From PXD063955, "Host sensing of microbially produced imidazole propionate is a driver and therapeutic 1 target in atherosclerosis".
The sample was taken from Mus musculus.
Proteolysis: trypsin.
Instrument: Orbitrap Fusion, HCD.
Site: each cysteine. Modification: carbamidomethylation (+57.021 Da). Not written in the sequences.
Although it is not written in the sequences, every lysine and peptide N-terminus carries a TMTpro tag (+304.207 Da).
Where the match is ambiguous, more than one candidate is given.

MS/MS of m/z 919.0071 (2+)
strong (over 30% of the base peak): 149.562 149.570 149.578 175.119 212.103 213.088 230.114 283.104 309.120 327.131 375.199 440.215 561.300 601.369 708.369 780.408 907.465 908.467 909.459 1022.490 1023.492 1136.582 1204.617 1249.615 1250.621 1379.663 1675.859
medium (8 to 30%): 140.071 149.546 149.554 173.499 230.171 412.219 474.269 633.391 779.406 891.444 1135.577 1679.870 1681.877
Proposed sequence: SQISSINSDIEALR [60%]; alternatively anything else [40%]
Observed mass: 1836.000 Da
Peaks accounted for: 175.119 y1, 601.369 y5, 1204.617 y11, 633.391 b3